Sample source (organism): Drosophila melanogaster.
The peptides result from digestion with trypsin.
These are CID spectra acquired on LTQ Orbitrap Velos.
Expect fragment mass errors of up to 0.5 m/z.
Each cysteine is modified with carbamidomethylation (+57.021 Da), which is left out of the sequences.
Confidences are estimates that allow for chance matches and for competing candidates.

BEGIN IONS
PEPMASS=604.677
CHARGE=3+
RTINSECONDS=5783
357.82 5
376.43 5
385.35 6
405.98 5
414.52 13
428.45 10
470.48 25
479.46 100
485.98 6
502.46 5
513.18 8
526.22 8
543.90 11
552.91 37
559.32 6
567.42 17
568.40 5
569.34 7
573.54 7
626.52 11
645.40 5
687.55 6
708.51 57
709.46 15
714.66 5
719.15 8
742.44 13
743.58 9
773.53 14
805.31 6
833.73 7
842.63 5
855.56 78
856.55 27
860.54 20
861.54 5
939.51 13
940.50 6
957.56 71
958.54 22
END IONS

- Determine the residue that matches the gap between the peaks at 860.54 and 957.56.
  Subtraction gives 97.02, which matches the residue mass of proline (P) (97.05).

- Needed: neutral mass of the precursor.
  Neutral mass = 3 × (m/z − 1.00728) = 1811.009 Da.

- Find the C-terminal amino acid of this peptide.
  Lysine, K.

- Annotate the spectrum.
  626.52  y_5
773.53  y_6 +F
860.54  y_7 +S
957.56  y_8 +P
479.46  y_8++
552.91  y_9++ +F
714.66  y_12++ +PIL
385.35  b_3 +IRD
708.51  b_6 +PIL
855.56  b_7 +F
428.45  b_7++
719.15  b_12++
833.73  b_14++ +TQ
470.48  y_8-H2O++
543.90  y_9-H2O++
567.42  a_5 or y_14+++
709.46  b_6 13C
856.55  b_7 13C
861.54  y_7 13C
958.54  y_8 13C

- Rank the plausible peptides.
  IRDPILFPSFIHTQK
ID confidence: very strong, 99%

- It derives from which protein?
  Catalase (Cat, P17336), residues 153 to 167.

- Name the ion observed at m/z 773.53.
  The signal at m/z 773.53 corresponds to y_6, namely the last 6 residues (FIHTQK), charge 1+.

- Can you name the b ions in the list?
  b3, b6, b7, b12 and b14.

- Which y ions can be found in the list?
  y5, y6, y7, y8, y9 and y12.